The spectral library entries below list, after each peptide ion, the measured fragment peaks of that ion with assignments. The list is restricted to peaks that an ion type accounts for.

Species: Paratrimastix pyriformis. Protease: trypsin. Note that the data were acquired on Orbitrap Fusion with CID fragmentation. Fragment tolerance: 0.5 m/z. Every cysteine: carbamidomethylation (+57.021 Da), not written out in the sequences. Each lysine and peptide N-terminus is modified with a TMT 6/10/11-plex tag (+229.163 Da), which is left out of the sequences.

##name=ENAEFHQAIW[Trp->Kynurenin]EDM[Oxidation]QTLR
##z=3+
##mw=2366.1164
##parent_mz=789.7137
Peak;MZ;Int.;ion
1;479.24;11;b6++
2;543.54;77;b7++
3;579.04;100;b8++
4;635.26;25;b9++
5;664.44;16;y5+
6;673.45;38;b4+
7;674.46;7;b4+ isotope
8;848.14;24;y13++
9;852.61;24;b12++
10;908.46;9;y7+
11;1098.56;30;y8+
12;1099.75;23;y8+ isotope
13;1211.71;15;y9+
14;1212.76;11;y9+ isotope
15;1282.74;13;y10+
16;1283.80;7;y10+ isotope
Confidence in the match: 90%

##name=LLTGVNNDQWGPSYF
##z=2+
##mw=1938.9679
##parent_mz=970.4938
Peak;MZ;Int.;ion
1;456.34;12;b2+
2;513.19;18;y4+
3;514.13;5;y4+ isotope
4;570.28;43;y5+
5;713.35;21;b5+
6;756.29;28;y6+
7;827.43;6;b6+
8;941.88;7;b7+
9;1184.82;58;b9+
10;1227.70;15;y10+
11;1342.91;4;a10+
12;1370.92;100;b10+
13;1371.84;7;b10+ isotope
14;1427.99;56;b11+
15;1484.79;7;y13+
16;1612.07;6;b13+
Confidence in the match: 99%